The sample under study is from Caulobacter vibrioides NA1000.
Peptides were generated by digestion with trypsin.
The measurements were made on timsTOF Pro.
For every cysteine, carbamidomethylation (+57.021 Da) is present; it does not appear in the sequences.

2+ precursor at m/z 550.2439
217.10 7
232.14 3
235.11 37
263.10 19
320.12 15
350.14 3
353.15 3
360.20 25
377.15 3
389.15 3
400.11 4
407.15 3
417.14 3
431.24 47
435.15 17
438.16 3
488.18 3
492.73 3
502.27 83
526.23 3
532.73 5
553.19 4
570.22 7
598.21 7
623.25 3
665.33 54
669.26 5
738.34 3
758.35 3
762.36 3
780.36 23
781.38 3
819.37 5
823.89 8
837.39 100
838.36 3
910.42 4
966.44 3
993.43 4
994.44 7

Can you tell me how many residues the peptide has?
Number of residues: 11.

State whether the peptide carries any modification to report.
None.

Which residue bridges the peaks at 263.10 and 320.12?
The separation is 57.02, consistent with glycine (G) at residue mass 57.02.

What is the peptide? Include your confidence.
DFGDYAAGAGR
Conf.: secure, 99%
Alternatives: none

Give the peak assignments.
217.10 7 n/a
232.14 3 y2+
235.11 37 a2+
263.10 19 b2+
320.12 15 b3+
350.14 3 n/a
353.15 3 n/a
360.20 25 y4+
377.15 3 n/a
389.15 3 n/a
400.11 4 n/a
407.15 3 a4+
417.14 3 b4-H2O+
431.24 47 y5+
435.15 17 b4+
438.16 3 n/a
488.18 3 n/a
492.73 3 y10++
502.27 83 y6+
526.23 3 n/a
532.73 5 n/a
553.19 4 n/a
570.22 7 a5+
598.21 7 b5+
623.25 3 n/a
665.33 54 y7+
669.26 5 b6+
738.34 3 n/a
758.35 3 n/a
762.36 3 y8-H2O+
780.36 23 y8+
781.38 3 n/a
819.37 5 y9-H2O+
823.89 8 n/a
837.39 100 y9+
838.36 3 n/a
910.42 4 n/a
966.44 3 y10-H2O+
993.43 4 n/a
994.44 7 n/a

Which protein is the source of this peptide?
Protein tyrosine phosphatase (CCNA_03050, A0A0H3CC46), residues 15 to 25.

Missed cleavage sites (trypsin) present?
No site was missed.